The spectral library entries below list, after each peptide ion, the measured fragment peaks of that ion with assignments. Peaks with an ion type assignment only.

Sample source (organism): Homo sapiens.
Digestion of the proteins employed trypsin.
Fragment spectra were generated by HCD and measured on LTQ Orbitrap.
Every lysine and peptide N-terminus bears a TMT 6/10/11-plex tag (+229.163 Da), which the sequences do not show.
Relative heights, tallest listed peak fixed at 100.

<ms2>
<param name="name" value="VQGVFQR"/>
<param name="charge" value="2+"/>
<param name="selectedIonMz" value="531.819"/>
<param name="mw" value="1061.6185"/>
<productMz>112.087 120.081 158.092 175.119 230.170 276.134 285.156 286.151 301.244 303.177 329.239 433.219 457.298 514.319 585.392 606.338 613.387 717.367 732.458 734.393 760.456</productMz>
<y>15.7 76.0 16.6 76.1 100.0 17.1 15.0 18.5 27.3 6.8 26.8 14.2 18.8 63.1 31.5 11.6 60.4 10.0 8.9 22.2 16.1</y>
<ann>"imm R-NH3" "imm F" "y1-NH3" "y1" "intact tag" "int FQ" "int QGV" "y2-NH3" "a1" "y2" "b1" "y3-NH3" "b2" "b3" "a4" "y5" "b4" "y6-NH3" "a5" "y6" "b5"</ann>
</ms2>
Reliability: 99%

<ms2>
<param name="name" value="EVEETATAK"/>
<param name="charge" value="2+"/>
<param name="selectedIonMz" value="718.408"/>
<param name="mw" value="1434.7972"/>
<productMz>230.170 331.218 359.213 376.276 430.286 447.313 458.281 548.361 559.329 587.324 619.398 688.372 709.399 716.367 720.445 789.420 799.405 817.414 849.488 860.457 870.441 888.452 971.488 978.531 989.499 1042.525 1060.536 1077.599</productMz>
<y>100.0 28.6 66.1 36.6 12.5 24.2 22.9 23.4 9.1 32.9 19.8 11.2 8.9 32.5 20.6 8.2 5.7 26.5 13.8 5.3 7.8 20.9 8.8 18.8 17.6 6.5 8.3 14.4</y>
<ann>"intact tag" "a1" "b1" "y1" "a2" "y2" "b2" "y3" "a3" "b3" "y4" "a4" "precursor-H2O++" "b4" "y5" "a5" "b5-H2O" "b5" "y6" "a6" "b6-H2O" "b6" "b7-H2O" "y7" "b7" "b8-H2O" "b8" "y8"</ann>
</ms2>
Reliability: 99%

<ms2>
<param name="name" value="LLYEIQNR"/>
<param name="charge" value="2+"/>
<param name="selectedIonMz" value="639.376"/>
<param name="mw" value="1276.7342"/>
<productMz>112.087 136.076 158.092 175.119 230.170 242.150 249.160 272.136 277.155 289.162 293.113 315.260 343.254 400.194 406.198 417.221 456.339 530.305 619.402 659.344 720.451 748.445 822.411 861.529 935.495</productMz>
<y>9.1 14.0 12.8 39.8 100.0 4.9 5.4 13.0 6.5 5.8 8.4 23.4 36.4 6.7 10.9 4.9 28.1 20.3 25.1 5.8 10.9 58.8 15.6 11.3 23.6</y>
<ann>"imm R-NH3" "imm Y" "y1-NH3" "y1" "intact tag" "int IQ" "int LY-CO" "y2-NH3" "int LY" "y2" "int YE" "a1" "b1" "y3-NH3" "int LYE" "y3" "b2" "y4" "b3" "y5" "a4" "b4" "y6" "b5" "y7"</ann>
</ms2>
Reliability: 99%

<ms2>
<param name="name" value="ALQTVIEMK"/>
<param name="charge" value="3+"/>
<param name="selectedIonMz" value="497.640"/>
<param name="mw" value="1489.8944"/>
<productMz>215.140 230.171 243.135 273.213 301.207 376.276 386.296 414.292 507.316 514.355 542.351 615.403 618.352 625.388 636.359 643.398 714.472 724.458 742.465 749.444</productMz>
<y>16.7 62.3 7.9 13.2 40.1 83.1 10.2 79.2 75.9 16.2 100.0 19.9 10.4 62.5 70.5 99.1 12.2 14.5 27.9 33.2</y>
<ann>"int IE-CO" "intact tag" "int IE" "a1" "b1" "y1" "a2" "b2" "y2" "a3" "b3" "a4" "y3-H2O" "b4-H2O" "y3" "b4" "a5" "b5-H2O" "b5" "y4"</ann>
</ms2>
Reliability: 99%